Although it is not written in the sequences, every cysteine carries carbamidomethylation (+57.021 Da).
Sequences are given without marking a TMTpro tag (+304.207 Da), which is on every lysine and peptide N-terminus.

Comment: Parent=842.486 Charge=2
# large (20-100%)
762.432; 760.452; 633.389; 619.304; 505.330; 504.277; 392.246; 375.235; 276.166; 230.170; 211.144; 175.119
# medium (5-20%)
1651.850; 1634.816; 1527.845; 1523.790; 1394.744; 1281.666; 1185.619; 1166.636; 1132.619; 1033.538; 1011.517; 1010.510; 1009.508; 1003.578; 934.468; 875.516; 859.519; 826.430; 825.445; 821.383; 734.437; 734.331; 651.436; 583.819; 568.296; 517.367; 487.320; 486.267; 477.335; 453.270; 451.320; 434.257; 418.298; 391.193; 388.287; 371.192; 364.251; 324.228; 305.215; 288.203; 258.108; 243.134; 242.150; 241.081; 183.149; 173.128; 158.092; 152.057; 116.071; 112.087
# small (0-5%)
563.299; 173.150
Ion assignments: y1+ +K 451.32, y3+ +SL 651.44, b1+ +E 434.26, b2+ +E 563.30, b4+ +EE 821.38, b5+ +L 934.47, b6+ +V 1033.54, whole tag 305.22
Rank 1: EEEELVSLK (0.90)
Formula: C62[13C]14H128N12[15N]4O25 | Monoisotopic mass: 1682.9588 Da | Backbone bonds with an ion: 6 of 8 | Protein match: Troponin T, cardiac muscle (TNNT2, P45379) | Protein positions: 126-134 | Measured neutral mass: 1682.957 Da | Order not fixed by the main ion series: S7-L8
Apparently also in the isolation window: SIQEIQELDKDDESLR, 3+, precursor 842.79. Ions: y1+ 175.12, y2+ 288.20, y3+ 375.24, y4+ 504.28, b2+ 505.33, y5+ 619.30, b3+ 633.39, y6+ 734.33, b4+ 762.43, b5+ 875.52, b6+ 1003.58, b7+ 1132.62, y7+ 1166.64, y8+ 1281.67, y9+ 1394.74, y10+ 1523.79, y11+ 1651.85

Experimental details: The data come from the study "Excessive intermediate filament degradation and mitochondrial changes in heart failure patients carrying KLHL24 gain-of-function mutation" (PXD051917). The sample derives from Homo sapiens. The peptides result from digestion with trypsin. Fragmentation by HCD; spectra measured on Orbitrap Exploris 480.